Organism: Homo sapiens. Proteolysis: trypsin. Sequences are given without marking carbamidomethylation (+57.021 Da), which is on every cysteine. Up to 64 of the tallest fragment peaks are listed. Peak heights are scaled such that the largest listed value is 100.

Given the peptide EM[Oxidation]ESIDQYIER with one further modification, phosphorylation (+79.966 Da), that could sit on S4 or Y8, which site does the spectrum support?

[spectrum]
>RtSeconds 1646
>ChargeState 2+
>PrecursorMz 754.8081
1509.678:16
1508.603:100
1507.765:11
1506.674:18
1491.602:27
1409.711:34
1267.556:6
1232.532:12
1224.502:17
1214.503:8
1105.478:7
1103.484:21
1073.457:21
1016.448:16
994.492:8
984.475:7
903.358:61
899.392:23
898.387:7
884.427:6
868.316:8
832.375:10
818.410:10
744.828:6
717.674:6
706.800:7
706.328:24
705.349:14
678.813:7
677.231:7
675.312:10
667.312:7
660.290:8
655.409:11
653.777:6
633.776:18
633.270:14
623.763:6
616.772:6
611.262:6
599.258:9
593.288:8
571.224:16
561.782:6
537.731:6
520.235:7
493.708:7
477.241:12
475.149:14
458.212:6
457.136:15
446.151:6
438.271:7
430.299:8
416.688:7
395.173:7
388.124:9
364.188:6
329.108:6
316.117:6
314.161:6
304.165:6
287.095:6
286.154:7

The site is Y8, and the peptide is written EM[Oxidation]ESIDQY[Phospho]IER. Placement on Y8 fits y4 at 660.290, y6 at 903.358 and y7 at 1016.448; placement on S4 does not.

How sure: 99%
Assigned peaks:
304.165  y2
660.290  y4
903.358  y6
1016.448  y7
1103.484  y8
1232.532  y9
616.772  y9^2+
286.154  y2-H2O
1214.503  y9-H2O
388.124  b3-H2O
475.149  b4-H2O
1508.603  precursor